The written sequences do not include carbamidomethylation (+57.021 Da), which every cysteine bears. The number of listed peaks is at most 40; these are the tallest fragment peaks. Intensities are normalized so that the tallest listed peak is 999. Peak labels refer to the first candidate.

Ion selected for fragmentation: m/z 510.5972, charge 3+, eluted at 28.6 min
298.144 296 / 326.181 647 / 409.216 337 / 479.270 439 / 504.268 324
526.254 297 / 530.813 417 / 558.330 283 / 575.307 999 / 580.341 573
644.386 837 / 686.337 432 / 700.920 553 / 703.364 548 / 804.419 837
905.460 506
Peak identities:
504.27 y(4)+
575.31 y(5)+ +A
703.36 y(6)+ +Q
804.42 y(7)+ +T
905.46 y(8)+ +T
526.25 b(5)+
686.34 y(6)-NH3+
Assignment: EVAPEVTTQAEEVK, high
Elemental formula: C65H108N16O26 | Cleavages seen: 6 of 13 | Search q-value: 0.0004 | Observed mass: 1528.770 Da | Order not fixed by the main ion series: E1-E5, E11-K14

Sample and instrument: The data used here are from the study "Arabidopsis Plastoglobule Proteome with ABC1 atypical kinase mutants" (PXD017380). The sample material stems from Arabidopsis thaliana. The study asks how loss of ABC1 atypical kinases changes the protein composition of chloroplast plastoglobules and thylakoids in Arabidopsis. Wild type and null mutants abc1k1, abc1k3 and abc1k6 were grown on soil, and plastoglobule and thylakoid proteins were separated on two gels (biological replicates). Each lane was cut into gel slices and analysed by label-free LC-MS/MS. The sample: strain: Col-0; time: 2.5 weeks growth; medium: soil, 16 hour photoperiod. Proteolysis: trypsin. The instrument in this experiment was Q Exactive.